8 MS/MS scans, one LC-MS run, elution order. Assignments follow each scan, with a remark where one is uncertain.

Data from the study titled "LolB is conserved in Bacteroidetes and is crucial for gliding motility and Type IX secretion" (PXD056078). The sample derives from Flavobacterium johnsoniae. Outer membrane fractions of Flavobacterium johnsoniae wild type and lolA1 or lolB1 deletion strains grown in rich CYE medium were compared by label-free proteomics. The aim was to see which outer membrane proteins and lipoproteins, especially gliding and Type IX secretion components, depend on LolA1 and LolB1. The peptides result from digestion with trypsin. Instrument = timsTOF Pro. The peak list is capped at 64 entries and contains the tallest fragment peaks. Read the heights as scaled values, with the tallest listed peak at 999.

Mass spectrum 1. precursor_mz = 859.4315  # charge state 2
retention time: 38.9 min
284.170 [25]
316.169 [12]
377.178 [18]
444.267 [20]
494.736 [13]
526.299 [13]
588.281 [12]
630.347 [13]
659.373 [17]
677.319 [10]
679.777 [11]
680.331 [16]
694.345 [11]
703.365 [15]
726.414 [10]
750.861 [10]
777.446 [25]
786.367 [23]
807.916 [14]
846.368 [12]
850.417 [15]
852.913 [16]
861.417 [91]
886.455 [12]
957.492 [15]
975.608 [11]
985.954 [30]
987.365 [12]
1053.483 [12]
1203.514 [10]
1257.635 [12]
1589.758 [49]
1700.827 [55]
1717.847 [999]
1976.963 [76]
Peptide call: KAMLAN[+0.9840]MAC[+57.0215]SLIEHK
How sure: likely
Other candidates: none in contention
Ion assignments:
284.170 [25] y2
316.169 [12] unassigned
377.178 [18] unassigned
444.267 [20] b4
494.736 [13] unassigned
526.299 [13] y4
588.281 [12] b11-17^2+
630.347 [13] unassigned
659.373 [17] unassigned
677.319 [10] unassigned
679.777 [11] unassigned
680.331 [16] unassigned
694.345 [11] y12^2+
703.365 [15] unassigned
726.414 [10] y6
750.861 [10] y13-18^2+
777.446 [25] unassigned
786.367 [23] b14^2+
807.916 [14] unassigned
846.368 [12] unassigned
850.417 [15] parent-18^2+
852.913 [16] unassigned
861.417 [91] unassigned
886.455 [12] y7
957.492 [15] y8
975.608 [11] unassigned
985.954 [30] unassigned
987.365 [12] unassigned
1053.483 [12] unassigned
1203.514 [10] unassigned
1257.635 [12] unassigned
1589.758 [49] y14
1700.827 [55] unassigned
1717.847 [999] parent
1976.963 [76] unassigned

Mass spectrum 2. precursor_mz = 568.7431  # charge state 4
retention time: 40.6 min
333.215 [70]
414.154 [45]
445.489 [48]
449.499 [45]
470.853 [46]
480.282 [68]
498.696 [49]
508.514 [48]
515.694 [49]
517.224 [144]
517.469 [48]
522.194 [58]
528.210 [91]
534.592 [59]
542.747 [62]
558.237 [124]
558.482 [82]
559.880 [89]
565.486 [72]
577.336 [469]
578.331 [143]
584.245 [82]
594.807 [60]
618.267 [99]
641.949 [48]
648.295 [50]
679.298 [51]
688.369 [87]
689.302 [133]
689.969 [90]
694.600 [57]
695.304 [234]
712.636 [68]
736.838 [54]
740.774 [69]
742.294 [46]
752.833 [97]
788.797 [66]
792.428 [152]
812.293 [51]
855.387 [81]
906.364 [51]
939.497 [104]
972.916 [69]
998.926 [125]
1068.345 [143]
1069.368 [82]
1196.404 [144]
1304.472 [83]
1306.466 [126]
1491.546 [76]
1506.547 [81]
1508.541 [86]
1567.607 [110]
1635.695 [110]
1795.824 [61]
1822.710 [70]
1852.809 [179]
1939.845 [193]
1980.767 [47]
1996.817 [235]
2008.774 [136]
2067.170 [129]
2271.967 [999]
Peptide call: TSSGSGSGFFDQHFSQPFSVK plus a calcium ion in place of two protons (+37.947 Da), site not determined
How sure: probable
Other candidates: none in contention
Ion assignments:
333.215 [70] y3
414.154 [45] unassigned
445.489 [48] unassigned
449.499 [45] unassigned
470.853 [46] unassigned
480.282 [68] y4
498.696 [49] unassigned
508.514 [48] unassigned
515.694 [49] unassigned
517.224 [144] unassigned
517.469 [48] unassigned
522.194 [58] unassigned
528.210 [91] unassigned
534.592 [59] unassigned
542.747 [62] unassigned
558.237 [124] unassigned
558.482 [82] unassigned
559.880 [89] unassigned
565.486 [72] unassigned
577.336 [469] y5
578.331 [143] unassigned
584.245 [82] unassigned
594.807 [60] unassigned
618.267 [99] y16^3+
641.949 [48] unassigned
648.295 [50] unassigned
679.298 [51] y11^2+
688.369 [87] y6-17
689.302 [133] unassigned
689.969 [90] unassigned
694.600 [57] unassigned
695.304 [234] y19^3+
712.636 [68] unassigned
736.838 [54] unassigned
740.774 [69] b14^2+
742.294 [46] unassigned
752.833 [97] y12^2+
788.797 [66] unassigned
792.428 [152] y7
812.293 [51] unassigned
855.387 [81] unassigned
906.364 [51] unassigned
939.497 [104] y8
972.916 [69] unassigned
998.926 [125] y18^2+
1068.345 [143] b11
1069.368 [82] unassigned
1196.404 [144] b12
1304.472 [83] unassigned
1306.466 [126] unassigned
1491.546 [76] unassigned
1506.547 [81] unassigned
1508.541 [86] unassigned
1567.607 [110] b15
1635.695 [110] unassigned
1795.824 [61] unassigned
1822.710 [70] unassigned
1852.809 [179] y16
1939.845 [193] y17
1980.767 [47] unassigned
1996.817 [235] y18
2008.774 [136] b19-18
2067.170 [129] unassigned
2271.967 [999] parent

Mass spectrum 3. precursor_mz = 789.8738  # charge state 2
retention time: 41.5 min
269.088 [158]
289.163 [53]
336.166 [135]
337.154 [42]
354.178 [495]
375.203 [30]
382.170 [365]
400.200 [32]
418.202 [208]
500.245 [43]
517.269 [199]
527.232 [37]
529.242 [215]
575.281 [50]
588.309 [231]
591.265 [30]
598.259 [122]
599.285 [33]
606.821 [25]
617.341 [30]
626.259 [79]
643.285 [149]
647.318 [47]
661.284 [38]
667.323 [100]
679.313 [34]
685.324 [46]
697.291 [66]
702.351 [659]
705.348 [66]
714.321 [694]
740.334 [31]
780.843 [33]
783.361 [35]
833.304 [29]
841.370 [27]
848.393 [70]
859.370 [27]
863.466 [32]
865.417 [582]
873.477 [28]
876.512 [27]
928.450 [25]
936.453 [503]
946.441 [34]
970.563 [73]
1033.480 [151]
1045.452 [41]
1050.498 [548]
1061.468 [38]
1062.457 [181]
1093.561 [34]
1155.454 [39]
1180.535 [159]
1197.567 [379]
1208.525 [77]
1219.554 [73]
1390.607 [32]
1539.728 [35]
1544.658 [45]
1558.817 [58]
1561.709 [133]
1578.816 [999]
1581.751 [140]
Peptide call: N[-17.0265]NGIFNAYNAVENR
How sure: unlikely
Other candidates: NN[-17.0265]GIFNAYNAVENR (unlikely)
Positional isomers that this scan does not fully resolve.
Ion assignments (top candidate):
269.088 [158] b3
289.163 [53] y2
336.166 [135] unassigned
337.154 [42] unassigned
354.178 [495] a4
375.203 [30] int. IFN
382.170 [365] b4
400.200 [32] y3-18
418.202 [208] y3
500.245 [43] y4-17
517.269 [199] y4
527.232 [37] unassigned
529.242 [215] b5
575.281 [50] unassigned
588.309 [231] y5
591.265 [30] unassigned
598.259 [122] unassigned
599.285 [33] y10^2+
606.821 [25] unassigned
617.341 [30] unassigned
626.259 [79] b6-17
643.285 [149] b6
647.318 [47] y11-17^2+
661.284 [38] unassigned
667.323 [100] unassigned
679.313 [34] unassigned
685.324 [46] y6-17
697.291 [66] b7-17
702.351 [659] y6
705.348 [66] unassigned
714.321 [694] b7
740.334 [31] unassigned
780.843 [33] unassigned
783.361 [35] unassigned
833.304 [29] unassigned
841.370 [27] unassigned
848.393 [70] y7-17
859.370 [27] b8-18
863.466 [32] unassigned
865.417 [582] y7
873.477 [28] unassigned
876.512 [27] unassigned
928.450 [25] unassigned
936.453 [503] y8
946.441 [34] unassigned
970.563 [73] unassigned
1033.480 [151] y9-17
1045.452 [41] b10-17
1050.498 [548] y9
1061.468 [38] unassigned
1062.457 [181] b10
1093.561 [34] unassigned
1155.454 [39] unassigned
1180.535 [159] y10-17
1197.567 [379] y10
1208.525 [77] unassigned
1219.554 [73] unassigned
1390.607 [32] unassigned
1539.728 [35] unassigned
1544.658 [45] unassigned
1558.817 [58] unassigned
1561.709 [133] unassigned
1578.816 [999] unassigned
1581.751 [140] unassigned

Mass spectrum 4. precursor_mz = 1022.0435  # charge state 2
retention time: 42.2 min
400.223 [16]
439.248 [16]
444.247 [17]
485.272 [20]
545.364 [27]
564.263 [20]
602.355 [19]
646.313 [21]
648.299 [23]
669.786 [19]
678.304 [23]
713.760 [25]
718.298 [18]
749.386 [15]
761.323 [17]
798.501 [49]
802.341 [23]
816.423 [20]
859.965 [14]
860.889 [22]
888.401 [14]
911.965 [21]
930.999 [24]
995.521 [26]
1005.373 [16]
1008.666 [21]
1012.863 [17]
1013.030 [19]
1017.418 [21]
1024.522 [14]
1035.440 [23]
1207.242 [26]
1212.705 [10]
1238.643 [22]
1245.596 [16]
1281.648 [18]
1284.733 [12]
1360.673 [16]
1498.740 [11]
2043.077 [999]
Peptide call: VSGTVSDNAGM[+15.9949]PLPGVSVLVK
How sure: probable
Other candidates: none in contention
Elemental formula: C88H151N23O30S; Share of listed intensity explained: 69%; Backbone bonds with an ion: 7 of 20; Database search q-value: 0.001; Order not fixed by the main ion series: V1-V5, S6-D7, N8-A9, P12-L13, P14-V16, S17-K21
Ion assignments:
400.223 [16] unassigned
439.248 [16] unassigned
444.247 [17] b5
485.272 [20] unassigned
545.364 [27] y5
564.263 [20] unassigned
602.355 [19] unassigned
646.313 [21] b7
648.299 [23] unassigned
669.786 [19] unassigned
678.304 [23] unassigned
713.760 [25] unassigned
718.298 [18] unassigned
749.386 [15] unassigned
761.323 [17] unassigned
798.501 [49] y8
802.341 [23] unassigned
816.423 [20] unassigned
859.965 [14] unassigned
860.889 [22] unassigned
888.401 [14] b10
911.965 [21] unassigned
930.999 [24] unassigned
995.521 [26] unassigned
1005.373 [16] unassigned
1008.666 [21] unassigned
1012.863 [17] unassigned
1013.030 [19] parent-18^2+
1017.418 [21] b11-18
1024.522 [14] unassigned
1035.440 [23] b11
1207.242 [26] unassigned
1212.705 [10] y12
1238.643 [22] unassigned
1245.596 [16] b13
1281.648 [18] unassigned
1284.733 [12] unassigned
1360.673 [16] unassigned
1498.740 [11] b16
2043.077 [999] parent

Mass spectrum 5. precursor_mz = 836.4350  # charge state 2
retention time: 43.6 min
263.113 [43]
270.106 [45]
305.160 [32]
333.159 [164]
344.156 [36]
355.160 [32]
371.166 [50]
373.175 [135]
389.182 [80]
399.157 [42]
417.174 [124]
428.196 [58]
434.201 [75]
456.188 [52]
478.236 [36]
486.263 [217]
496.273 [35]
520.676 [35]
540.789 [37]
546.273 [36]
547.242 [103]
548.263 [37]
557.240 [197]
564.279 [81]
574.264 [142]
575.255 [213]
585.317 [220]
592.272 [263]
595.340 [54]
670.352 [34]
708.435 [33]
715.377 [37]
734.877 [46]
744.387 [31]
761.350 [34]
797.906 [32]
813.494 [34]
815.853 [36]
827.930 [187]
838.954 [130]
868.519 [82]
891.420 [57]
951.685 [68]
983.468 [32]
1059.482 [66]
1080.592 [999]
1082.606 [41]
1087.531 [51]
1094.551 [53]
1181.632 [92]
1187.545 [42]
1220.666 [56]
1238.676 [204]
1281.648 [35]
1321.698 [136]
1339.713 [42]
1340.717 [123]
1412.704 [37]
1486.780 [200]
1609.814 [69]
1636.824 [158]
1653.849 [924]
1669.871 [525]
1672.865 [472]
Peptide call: ANFTGTPDGLIVIEN[-17.0265]K
How sure: likely
Other candidates: none in contention
Ion assignments:
263.113 [43] unassigned
270.106 [45] int. PDG
305.160 [32] a3
333.159 [164] b3
344.156 [36] unassigned
355.160 [32] y3-18
371.166 [50] unassigned
373.175 [135] y3
389.182 [80] unassigned
399.157 [42] unassigned
417.174 [124] b4-17
428.196 [58] unassigned
434.201 [75] b4
456.188 [52] unassigned
478.236 [36] unassigned
486.263 [217] y4
496.273 [35] int. PDGLI
520.676 [35] unassigned
540.789 [37] unassigned
546.273 [36] unassigned
547.242 [103] unassigned
548.263 [37] unassigned
557.240 [197] unassigned
564.279 [81] a6
574.264 [142] b6-18
575.255 [213] b6-17
585.317 [220] y5
592.272 [263] b6
595.340 [54] unassigned
670.352 [34] y13^2+
708.435 [33] unassigned
715.377 [37] unassigned
734.877 [46] y14-18^2+
744.387 [31] unassigned
761.350 [34] unassigned
797.906 [32] unassigned
813.494 [34] unassigned
815.853 [36] unassigned
827.930 [187] parent-17^2+
838.954 [130] unassigned
868.519 [82] y8
891.420 [57] unassigned
951.685 [68] unassigned
983.468 [32] unassigned
1059.482 [66] unassigned
1080.592 [999] y10
1082.606 [41] unassigned
1087.531 [51] b11
1094.551 [53] unassigned
1181.632 [92] y11
1187.545 [42] unassigned
1220.666 [56] y12-18
1238.676 [204] y12
1281.648 [35] unassigned
1321.698 [136] y13-18
1339.713 [42] y13
1340.717 [123] unassigned
1412.704 [37] unassigned
1486.780 [200] y14
1609.814 [69] unassigned
1636.824 [158] unassigned
1653.849 [924] unassigned
1669.871 [525] unassigned
1672.865 [472] unassigned

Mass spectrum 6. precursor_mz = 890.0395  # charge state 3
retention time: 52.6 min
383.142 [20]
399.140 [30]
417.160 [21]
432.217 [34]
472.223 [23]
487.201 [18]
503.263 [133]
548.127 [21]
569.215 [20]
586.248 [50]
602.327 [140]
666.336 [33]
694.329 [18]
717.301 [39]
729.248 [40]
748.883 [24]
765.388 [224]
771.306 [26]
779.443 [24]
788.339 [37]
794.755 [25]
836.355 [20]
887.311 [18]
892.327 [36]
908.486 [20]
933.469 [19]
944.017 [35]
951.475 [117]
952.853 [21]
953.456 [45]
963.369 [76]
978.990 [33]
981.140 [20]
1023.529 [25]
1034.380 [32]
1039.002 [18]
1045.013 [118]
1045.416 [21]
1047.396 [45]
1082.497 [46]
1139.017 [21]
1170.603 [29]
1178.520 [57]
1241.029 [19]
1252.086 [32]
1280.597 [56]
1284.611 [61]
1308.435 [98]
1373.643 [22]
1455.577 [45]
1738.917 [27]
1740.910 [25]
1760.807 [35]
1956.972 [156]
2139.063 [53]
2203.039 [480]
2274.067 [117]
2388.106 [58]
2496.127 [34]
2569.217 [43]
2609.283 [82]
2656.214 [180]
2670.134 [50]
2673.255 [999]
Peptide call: C[+57.0215]RAEN[-17.0265]DYATEDFMMWYVAEQR
How sure: likely
Other candidates: none in contention
Ion assignments:
383.142 [20] unassigned
399.140 [30] unassigned
417.160 [21] int. ATED
432.217 [34] y3
472.223 [23] unassigned
487.201 [18] unassigned
503.263 [133] y4
548.127 [21] unassigned
569.215 [20] unassigned
586.248 [50] unassigned
602.327 [140] y5
666.336 [33] unassigned
694.329 [18] unassigned
717.301 [39] unassigned
729.248 [40] b6
748.883 [24] unassigned
765.388 [224] y6
771.306 [26] unassigned
779.443 [24] unassigned
788.339 [37] unassigned
794.755 [25] unassigned
836.355 [20] unassigned
887.311 [18] unassigned
892.327 [36] b7
908.486 [20] unassigned
933.469 [19] y7-18
944.017 [35] unassigned
951.475 [117] y7
952.853 [21] unassigned
953.456 [45] unassigned
963.369 [76] b8
978.990 [33] unassigned
981.140 [20] unassigned
1023.529 [25] unassigned
1034.380 [32] unassigned
1039.002 [18] unassigned
1045.013 [118] unassigned
1045.416 [21] unassigned
1047.396 [45] b9-17
1082.497 [46] y8
1139.017 [21] unassigned
1170.603 [29] unassigned
1178.520 [57] unassigned
1241.029 [19] unassigned
1252.086 [32] unassigned
1280.597 [56] unassigned
1284.611 [61] unassigned
1308.435 [98] unassigned
1373.643 [22] unassigned
1455.577 [45] b12
1738.917 [27] unassigned
1740.910 [25] unassigned
1760.807 [35] unassigned
1956.972 [156] unassigned
2139.063 [53] unassigned
2203.039 [480] unassigned
2274.067 [117] unassigned
2388.106 [58] unassigned
2496.127 [34] unassigned
2569.217 [43] unassigned
2609.283 [82] unassigned
2656.214 [180] unassigned
2670.134 [50] unassigned
2673.255 [999] unassigned

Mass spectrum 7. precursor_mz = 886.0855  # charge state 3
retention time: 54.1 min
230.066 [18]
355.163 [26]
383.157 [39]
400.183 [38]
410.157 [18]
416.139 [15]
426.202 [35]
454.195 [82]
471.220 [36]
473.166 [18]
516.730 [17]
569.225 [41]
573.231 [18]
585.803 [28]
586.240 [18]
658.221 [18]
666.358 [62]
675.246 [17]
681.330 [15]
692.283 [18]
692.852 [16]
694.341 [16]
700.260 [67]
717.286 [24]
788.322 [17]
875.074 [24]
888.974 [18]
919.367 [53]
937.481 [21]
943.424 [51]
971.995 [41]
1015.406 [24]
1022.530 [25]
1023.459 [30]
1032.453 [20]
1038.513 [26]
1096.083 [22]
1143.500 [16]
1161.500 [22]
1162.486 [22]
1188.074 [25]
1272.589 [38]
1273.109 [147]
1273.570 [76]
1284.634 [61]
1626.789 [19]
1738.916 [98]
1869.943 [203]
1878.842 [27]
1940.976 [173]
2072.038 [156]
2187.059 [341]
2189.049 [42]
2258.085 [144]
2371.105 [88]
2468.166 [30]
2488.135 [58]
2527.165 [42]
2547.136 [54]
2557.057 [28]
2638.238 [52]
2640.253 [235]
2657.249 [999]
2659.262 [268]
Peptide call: no reliable match

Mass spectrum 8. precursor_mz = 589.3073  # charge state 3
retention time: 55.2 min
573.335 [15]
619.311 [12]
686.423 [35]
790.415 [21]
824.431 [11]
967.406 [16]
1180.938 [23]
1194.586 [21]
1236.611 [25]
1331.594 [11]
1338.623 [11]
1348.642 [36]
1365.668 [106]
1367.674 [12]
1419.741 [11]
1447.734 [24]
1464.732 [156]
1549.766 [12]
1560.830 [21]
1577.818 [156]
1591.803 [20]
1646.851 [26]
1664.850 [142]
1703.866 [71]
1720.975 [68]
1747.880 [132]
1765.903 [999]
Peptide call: TSLVEGVENILNLQAK with a calcium ion in place of two protons (+37.947 Da) (unlocalised)
How sure: probable
Other candidates: none in contention
Protein match: Ferritin (SAMN05444388_109126, A0A1M5S586)
Ion assignments:
573.335 [15] y5
619.311 [12] unassigned
686.423 [35] y6
790.415 [21] unassigned
824.431 [11] unassigned
967.406 [16] b9
1180.938 [23] unassigned
1194.586 [21] unassigned
1236.611 [25] unassigned
1331.594 [11] unassigned
1338.623 [11] unassigned
1348.642 [36] y12-17
1365.668 [106] y12
1367.674 [12] unassigned
1419.741 [11] unassigned
1447.734 [24] unassigned
1464.732 [156] y13
1549.766 [12] unassigned
1560.830 [21] unassigned
1577.818 [156] y14
1591.803 [20] unassigned
1646.851 [26] y15-18
1664.850 [142] y15
1703.866 [71] unassigned
1720.975 [68] unassigned
1747.880 [132] unassigned
1765.903 [999] parent